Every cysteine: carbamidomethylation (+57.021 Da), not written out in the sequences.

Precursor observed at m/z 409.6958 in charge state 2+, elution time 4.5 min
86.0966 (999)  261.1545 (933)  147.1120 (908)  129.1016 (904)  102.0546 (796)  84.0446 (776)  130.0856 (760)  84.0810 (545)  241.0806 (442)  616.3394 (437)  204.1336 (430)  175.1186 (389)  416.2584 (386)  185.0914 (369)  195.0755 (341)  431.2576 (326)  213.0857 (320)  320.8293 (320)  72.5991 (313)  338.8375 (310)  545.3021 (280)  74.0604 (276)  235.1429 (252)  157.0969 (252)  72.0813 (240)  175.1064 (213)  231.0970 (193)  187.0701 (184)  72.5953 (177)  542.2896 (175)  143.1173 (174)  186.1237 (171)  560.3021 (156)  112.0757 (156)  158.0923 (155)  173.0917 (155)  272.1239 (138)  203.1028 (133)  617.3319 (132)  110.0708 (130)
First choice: EEEGIGGK, 99%
Elemental formula: C33H55N9O15 | Monoisotopic mass: 817.3818 Da | Intensity explained: 59% | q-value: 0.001 | From protein: Negative regulator of genetic competence ClpC/MecB (clpC, A0A0K2GD33) | Measured neutral mass: 817.377 Da | Residues whose order the peaks leave open: G4-I5
Peak identities: 84.0446 [immonium E-H2O] | 84.0810 [immonium K-NH3] | 86.0966 [immonium L/I] | 102.0546 [a1] | 129.1016 [y1-H2O] | 130.0856 [y1-NH3] | 147.1120 [y1] | 186.1237 [y2-H2O] | 187.0701 [internal EG] | 204.1336 [y2] | 231.0970 [a2] | 241.0806 [b2-H2O] | 261.1545 [y3] | 431.2576 [y5] | 542.2896 [y6-H2O] | 560.3021 [y6]

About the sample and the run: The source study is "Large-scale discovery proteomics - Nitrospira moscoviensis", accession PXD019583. The biological material was derived from Nitrospira moscoviensis. The sample: run type: fraction series; strain: M-1; genome: NZ_CP011801.1; material: cells; medium: NOB mineral salts medium with nitrite; setting: membrane bioreactor, steady state; extract: soluble protein fraction, high pH reversed-phase fractionated; fraction: high pH fraction 8. The enzyme used for digestion was trypsin. Which instrument? Q Exactive.